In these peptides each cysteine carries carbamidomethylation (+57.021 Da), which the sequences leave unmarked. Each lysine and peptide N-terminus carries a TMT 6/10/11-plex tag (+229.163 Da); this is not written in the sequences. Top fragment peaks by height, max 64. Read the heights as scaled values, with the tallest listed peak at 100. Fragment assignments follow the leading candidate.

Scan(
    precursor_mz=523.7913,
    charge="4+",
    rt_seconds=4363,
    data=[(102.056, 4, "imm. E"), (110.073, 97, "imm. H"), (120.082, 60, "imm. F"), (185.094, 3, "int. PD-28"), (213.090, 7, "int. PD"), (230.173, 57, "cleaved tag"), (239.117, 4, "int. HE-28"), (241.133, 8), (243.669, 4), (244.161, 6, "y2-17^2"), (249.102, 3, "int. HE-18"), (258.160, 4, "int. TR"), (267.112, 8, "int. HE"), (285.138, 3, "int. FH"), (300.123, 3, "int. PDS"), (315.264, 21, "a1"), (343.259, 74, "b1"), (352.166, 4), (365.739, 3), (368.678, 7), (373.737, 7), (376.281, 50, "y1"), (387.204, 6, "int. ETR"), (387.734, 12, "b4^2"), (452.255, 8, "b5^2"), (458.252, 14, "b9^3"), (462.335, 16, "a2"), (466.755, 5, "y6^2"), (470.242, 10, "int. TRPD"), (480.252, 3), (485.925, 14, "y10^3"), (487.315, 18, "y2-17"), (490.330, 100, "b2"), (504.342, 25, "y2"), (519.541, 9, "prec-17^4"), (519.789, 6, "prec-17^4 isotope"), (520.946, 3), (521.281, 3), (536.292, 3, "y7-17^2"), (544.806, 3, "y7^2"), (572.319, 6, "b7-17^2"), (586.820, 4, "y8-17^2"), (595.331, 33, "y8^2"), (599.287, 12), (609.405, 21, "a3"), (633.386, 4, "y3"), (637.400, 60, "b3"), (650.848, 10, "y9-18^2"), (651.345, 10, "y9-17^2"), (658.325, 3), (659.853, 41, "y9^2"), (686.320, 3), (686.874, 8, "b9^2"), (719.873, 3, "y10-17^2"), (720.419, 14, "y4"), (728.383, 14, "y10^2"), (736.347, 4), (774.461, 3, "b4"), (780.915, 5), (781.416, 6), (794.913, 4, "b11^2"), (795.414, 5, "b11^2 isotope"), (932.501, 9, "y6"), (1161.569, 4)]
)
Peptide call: LFFHETRPDSEQK, probability 0.99
Modified residues: only the fixed ones | Formula: C89[13C]8H148N22[15N]2O27 | Monoisotopic mass: 2091.1155 Da | Error: +9.8 ppm | Explained intensity: 92% | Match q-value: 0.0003 | Organism: Desulfitobacterium hafniense | Neutral mass: 2091.136 Da

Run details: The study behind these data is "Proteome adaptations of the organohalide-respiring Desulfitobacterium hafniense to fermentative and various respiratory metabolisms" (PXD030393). organism=Desulfitobacterium hafniense DCB-2. Recorded for this sample: strain: DCB-2; material: cells; extract: OFF-Gel peptide fraction; fraction: 05. The peptides come from proteins digested with trypsin. Spectra were acquired by HCD fragmentation; the instrument was Orbitrap Fusion Lumos.